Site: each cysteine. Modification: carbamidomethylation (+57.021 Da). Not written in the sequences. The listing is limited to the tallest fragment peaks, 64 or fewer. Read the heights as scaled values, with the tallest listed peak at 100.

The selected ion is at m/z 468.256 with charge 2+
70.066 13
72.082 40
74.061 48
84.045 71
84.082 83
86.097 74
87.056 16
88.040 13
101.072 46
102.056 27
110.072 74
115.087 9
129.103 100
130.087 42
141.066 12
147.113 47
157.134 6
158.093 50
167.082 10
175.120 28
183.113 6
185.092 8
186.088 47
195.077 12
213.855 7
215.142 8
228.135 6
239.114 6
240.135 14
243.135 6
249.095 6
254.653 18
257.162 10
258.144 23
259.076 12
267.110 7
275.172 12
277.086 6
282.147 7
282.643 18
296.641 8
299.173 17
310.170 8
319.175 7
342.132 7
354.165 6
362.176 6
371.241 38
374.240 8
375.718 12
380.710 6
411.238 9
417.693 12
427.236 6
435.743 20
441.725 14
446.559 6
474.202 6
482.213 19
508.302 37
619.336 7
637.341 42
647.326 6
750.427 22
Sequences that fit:
* NAIEHPVR (prob. 99%)
PTMs: none
Elemental formula: C40H66N14O12
Bond coverage: 6 of 7
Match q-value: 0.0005
Taxon: Homo sapiens
Neutral mass: 934.497 Da
Fragment annotation:
70.066 13 immonium P
72.082 40 immonium V
74.061 48 ?
84.045 71 immonium E-H2O
84.082 83 ?
86.097 74 immonium L/I
87.056 16 a1
88.040 13 ?
101.072 46 ?
102.056 27 immonium E
110.072 74 immonium H
115.087 9 ?
129.103 100 ?
130.087 42 ?
141.066 12 ?
147.113 47 ?
157.134 6 ?
158.093 50 a2
167.082 10 ?
175.120 28 y1
183.113 6 ?
185.092 8 ?
186.088 47 b2
195.077 12 ?
213.855 7 ?
215.142 8 internal IE-CO
228.135 6 ?
239.114 6 internal EH-CO
240.135 14 ?
243.135 6 internal IE
249.095 6 ?
254.653 18 y4^2
257.162 10 y2-NH3
258.144 23 ?
259.076 12 ?
267.110 7 internal EH
275.172 12 ?
277.086 6 ?
282.147 7 b3-NH3
282.643 18 ?
296.641 8 ?
299.173 17 b3
310.170 8 y5-H2O^2
319.175 7 y5^2
342.132 7 ?
354.165 6 ?
362.176 6 ?
371.241 38 y3
374.240 8 ?
375.718 12 y6^2
380.710 6 ?
411.238 9 y7^2
417.693 12 ?
427.236 6 ?
435.743 20 ?
441.725 14 ?
446.559 6 ?
474.202 6 ?
482.213 19 ?
508.302 37 y4
619.336 7 y5-H2O
637.341 42 y5
647.326 6 ?
750.427 22 y6

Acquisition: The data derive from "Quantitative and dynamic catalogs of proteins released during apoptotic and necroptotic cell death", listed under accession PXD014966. Sample species: Homo sapiens. Sample details: time: 1 h; method: label-free. Proteins were cut into peptides with trypsin. Ion dissociation was performed by HCD.